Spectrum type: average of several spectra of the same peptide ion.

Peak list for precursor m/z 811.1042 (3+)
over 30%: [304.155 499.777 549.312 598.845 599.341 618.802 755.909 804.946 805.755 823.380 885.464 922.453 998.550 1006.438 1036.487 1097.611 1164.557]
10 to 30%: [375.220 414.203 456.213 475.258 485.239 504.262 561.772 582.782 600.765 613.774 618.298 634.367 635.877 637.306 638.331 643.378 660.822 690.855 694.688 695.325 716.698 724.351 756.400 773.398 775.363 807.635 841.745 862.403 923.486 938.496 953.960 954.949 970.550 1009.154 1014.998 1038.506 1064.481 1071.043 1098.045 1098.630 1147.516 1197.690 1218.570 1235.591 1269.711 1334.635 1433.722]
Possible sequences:
1. LREEPLFLVVAQNVQDYLER (high, 99%)
PTMs: none
Monoisotopic mass: 2430.2907 Da
Share of listed intensity explained: 53%
Bond coverage: 11 of 19
Ions assigned:
m/z 304.155: y2
m/z 695.325: y5
m/z 823.380: y6
m/z 922.453: y7
m/z 1036.487: y8
m/z 1164.557: y9
m/z 582.782: y9++
m/z 1235.591: y10
m/z 618.298: y10++
m/z 1334.635: y11
m/z 1433.722: y12
m/z 773.398: y19+++
m/z 885.464: b7
m/z 998.550: b8
m/z 499.777: b8++
m/z 1097.611: b9
m/z 549.312: b9++
m/z 598.845: b10++
m/z 634.367: b11++
m/z 804.946: b14++
m/z 1147.516: y9-NH3
m/z 1218.570: y10-NH3
m/z 970.550: a8
m/z 1098.630: b9 iso1

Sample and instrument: The sample material stems from Zea mays. The spectra were recorded with CID fragmentation.